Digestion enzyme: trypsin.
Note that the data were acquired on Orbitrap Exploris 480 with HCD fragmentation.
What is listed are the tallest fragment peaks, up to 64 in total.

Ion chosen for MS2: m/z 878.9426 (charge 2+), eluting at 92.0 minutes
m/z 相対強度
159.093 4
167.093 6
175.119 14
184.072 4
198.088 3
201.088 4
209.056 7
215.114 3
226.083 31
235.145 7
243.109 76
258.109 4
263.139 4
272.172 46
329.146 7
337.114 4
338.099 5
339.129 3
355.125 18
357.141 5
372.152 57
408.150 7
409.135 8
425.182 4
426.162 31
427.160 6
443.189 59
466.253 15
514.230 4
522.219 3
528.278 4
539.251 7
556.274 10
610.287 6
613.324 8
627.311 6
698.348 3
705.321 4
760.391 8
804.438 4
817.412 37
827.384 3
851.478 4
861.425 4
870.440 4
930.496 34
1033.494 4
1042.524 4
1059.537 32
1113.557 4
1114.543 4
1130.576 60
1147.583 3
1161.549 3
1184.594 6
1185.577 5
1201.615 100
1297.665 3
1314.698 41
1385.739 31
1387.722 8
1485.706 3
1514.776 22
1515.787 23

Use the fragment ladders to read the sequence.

The precursor m/z of 878.9426 at charge 2+ translates to a neutral mass of 1755.871 Da.

y series (read from the C-terminus; start 19.018, water plus a proton):
y1 175.119: +156.101 = R
y2 272.172: +97.053 = P
y3 466.253: +194.081 = H(+57.02)
y4 613.324: +147.071 = F
y5 760.391: +147.067 = F
y6 817.412: +57.021 = G
y7 930.496: +113.084 = L/I
y8 1059.537: +129.041 = E
y9 1130.576: +71.039 = A
y10 1201.615: +71.039 = A
y11 1314.698: +113.083 = L/I
y12 1385.739: +71.041 = A
y13 1514.776: +129.037 = E
Delta mass, final y ion to intact peptide (MH+): 242.10 = a gap consistent with N + Q

The b ions, taken from the N-terminus, build up from a proton (1.007):
b2 243.109: +242.102 = a gap consistent with N + Q
b3 372.152: +129.043 = E
b4 443.189: +71.037 = A
b5 556.274: +113.085 = L/I
b6 627.311: +71.037 = A
b7 698.348: +71.037 = A
b8 827.384: +129.036 = E
b? 1485.706: +658.322 = a stretch of undetermined residues
Final b -> MH+ less water: 253.16 = a gap consistent with P + R

Combined: [242.102 Da]EALAAELGFFH[Carbamidomethyl]PR. These steps give only the mass of each gap. I and L are not distinguished.

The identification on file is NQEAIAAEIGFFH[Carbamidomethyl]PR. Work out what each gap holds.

Gap 242.102 -> NQ (242.102)
Peptide mass: 1755.869 Da (calculated).

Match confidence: 90%
Annotated peaks: y1 = 175.119, internal-EA = 201.088, a2 = 215.114, b2-NH3 = 226.083, b2 = 243.109, internal-QE = 258.109, y2 = 272.172, internal-QEA = 329.146, b3-NH3 = 355.125, b3 = 372.152, b4-H2O = 425.182, b4-NH3 = 426.162, b4 = 443.189, y3 = 466.253, a5 = 528.278, b5-NH3 = 539.251, b5 = 556.274, b6-NH3 = 610.287, y4 = 613.324, b6 = 627.311, b7 = 698.348, y5 = 760.391, y6 = 817.412, b8 = 827.384, y7 = 930.496, y8 = 1059.537, y9-NH3 = 1113.557, y9 = 1130.576, y10-NH3 = 1184.594, y10 = 1201.615, y11-NH3 = 1297.665, y11 = 1314.698, y12 = 1385.739, b13 = 1485.706, y13 = 1514.776, y13 M+1 = 1515.787